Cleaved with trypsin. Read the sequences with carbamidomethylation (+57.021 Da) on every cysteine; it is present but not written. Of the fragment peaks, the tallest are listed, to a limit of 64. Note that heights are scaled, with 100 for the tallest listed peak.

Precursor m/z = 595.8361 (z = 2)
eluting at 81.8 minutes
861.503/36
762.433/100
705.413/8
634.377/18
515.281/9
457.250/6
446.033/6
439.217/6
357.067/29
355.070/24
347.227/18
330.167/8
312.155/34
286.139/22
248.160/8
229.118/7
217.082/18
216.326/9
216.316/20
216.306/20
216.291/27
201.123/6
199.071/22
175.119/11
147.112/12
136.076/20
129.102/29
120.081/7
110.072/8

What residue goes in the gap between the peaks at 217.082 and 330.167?
The difference is 113.085, which corresponds to leucine or isoleucine (L/I), residue mass 113.084.

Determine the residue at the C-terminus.
Lysine, i.e. K.

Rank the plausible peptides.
{"ESIVGASSLVTK": "confident, 99%"}

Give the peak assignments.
[(762.433, "y8"), (861.503, "y9"), (312.155, "b3-H2O"), (129.102, "y1-H2O"), (199.071, "b2-H2O"), (217.082, "b2"), (634.377, "y6"), (347.227, "y3"), (147.112, "y1"), (705.413, "y7"), (330.167, "b3"), (248.160, "y2"), (201.123, "SI internal")]

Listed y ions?
y1, y2, y3, y6, y7, y8 and y9.

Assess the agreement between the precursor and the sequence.
The calculated m/z comes out at 595.8350, for an error of +1.9 ppm.

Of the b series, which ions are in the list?
b2 and b3.